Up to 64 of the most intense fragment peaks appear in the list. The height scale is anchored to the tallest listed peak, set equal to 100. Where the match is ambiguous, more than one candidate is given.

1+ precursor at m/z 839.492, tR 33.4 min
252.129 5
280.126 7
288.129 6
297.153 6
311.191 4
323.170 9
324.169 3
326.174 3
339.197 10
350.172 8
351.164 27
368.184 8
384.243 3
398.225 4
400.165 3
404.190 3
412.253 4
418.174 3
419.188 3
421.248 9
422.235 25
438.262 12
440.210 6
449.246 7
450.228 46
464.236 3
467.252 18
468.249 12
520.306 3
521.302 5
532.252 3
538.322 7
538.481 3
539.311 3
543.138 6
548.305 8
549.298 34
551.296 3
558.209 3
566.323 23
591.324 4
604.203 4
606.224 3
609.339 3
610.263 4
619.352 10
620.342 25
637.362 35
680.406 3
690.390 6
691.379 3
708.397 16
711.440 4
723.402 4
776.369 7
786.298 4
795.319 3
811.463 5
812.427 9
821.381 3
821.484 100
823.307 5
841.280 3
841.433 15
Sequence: QPAAVVAAL (99%)
PTMs: none | Elemental formula: C38H66N10O11 | Bonds covered: 7 of 8 | From protein: Probable helicase senataxin (SETX, Q7Z333) | Position in protein: 2589-2597 | Precursor neutral mass: 838.485 Da | Residues whose order the peaks leave open: P2-A3
Fragment matches: 297.15 = b3, 339.20 = int PAAV, 351.16 = b4-17, 368.18 = b4, 438.26 = int PAAVV, 449.25 = b5-18, 450.23 = b5-17, 467.25 = b5, 468.25 = b5 M+1, 538.32 = a6, 548.31 = b6-18, 549.30 = b6-17, 566.32 = b6, 619.35 = b7-18, 620.34 = b7-17, 637.36 = b7, 680.41 = a8, 690.39 = b8-18, 691.38 = b8-17, 708.40 = b8, 711.44 = y8, 821.48 = p-18

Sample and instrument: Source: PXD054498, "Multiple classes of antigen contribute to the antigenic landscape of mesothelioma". organism=Homo sapiens. Experimental condition: material: pleural effusion cells; clinical group: epithelioid malignant pleural mesothelioma; extract: HLA class I peptides (W6/32 immunoprecipitation). The peptides under study were measured in the absence of a protease digestion step. Instrument = Bruker Daltonics timsTOF series.